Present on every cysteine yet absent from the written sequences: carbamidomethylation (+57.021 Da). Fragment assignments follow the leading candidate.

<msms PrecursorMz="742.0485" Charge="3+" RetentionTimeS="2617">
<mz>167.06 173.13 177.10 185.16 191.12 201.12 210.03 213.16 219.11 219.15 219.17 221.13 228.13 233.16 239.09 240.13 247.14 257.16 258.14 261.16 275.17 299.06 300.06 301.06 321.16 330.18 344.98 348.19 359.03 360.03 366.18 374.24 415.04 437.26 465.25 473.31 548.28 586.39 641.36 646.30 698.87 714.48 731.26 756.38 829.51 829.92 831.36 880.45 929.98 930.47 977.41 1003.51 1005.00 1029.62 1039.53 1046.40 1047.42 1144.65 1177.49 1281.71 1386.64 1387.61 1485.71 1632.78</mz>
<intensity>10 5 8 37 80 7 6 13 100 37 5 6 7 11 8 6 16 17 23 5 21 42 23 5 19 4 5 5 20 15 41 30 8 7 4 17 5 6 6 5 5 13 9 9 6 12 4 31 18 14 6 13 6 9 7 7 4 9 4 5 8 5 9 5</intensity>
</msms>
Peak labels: 275.17 -> y2+ | 374.24 -> y3+ | 473.31 -> y4+ | 586.39 -> y5+ | 714.48 -> y6+ | 829.51 -> y7+ | 1029.62 -> y9+ | 1144.65 -> y10+ | 1281.71 -> y11+ | 641.36 -> y11++ | 698.87 -> y12++ | 756.38 -> y13++ | 829.92 -> y14++ | 880.45 -> y15++ | 929.98 -> y16++ | 1003.51 -> y17++ | 219.11 -> b2+ | 366.18 -> b3+ | 465.25 -> b4+ | 1039.53 -> b18++ | 257.16 -> y2-H2O+ | 258.14 -> y2-NH3+ | 548.28 -> b5-H2O+ | 1177.49 -> b10-H2O+ | 191.12 -> a2+ | 437.26 -> a4+ | 173.13 -> internal-VT-CO | 185.16 -> internal-IV-CO | 201.12 -> internal-VT | 213.16 -> internal-IV | 219.15 -> internal-FV-CO | 228.13 -> internal-VQ | 247.14 -> internal-FV
Ranked matches:
#1 FAFVTFDDHDTVDKIVVQK - 0.99
Mods: none; Theoretical neutral mass: 2223.1212 Da; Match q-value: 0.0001; Protein's organism: Homo sapiens; Measured neutral mass: 2223.124 Da; Peptide ends: one end was not made by the enzyme; Order not fixed by the main ion series: F1-A2, T11-V12

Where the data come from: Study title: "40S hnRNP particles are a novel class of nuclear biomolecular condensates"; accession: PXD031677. Species: Homo sapiens. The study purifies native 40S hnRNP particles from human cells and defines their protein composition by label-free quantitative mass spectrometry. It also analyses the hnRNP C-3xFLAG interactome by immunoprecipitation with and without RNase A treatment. The peptides come from proteins digested with trypsin.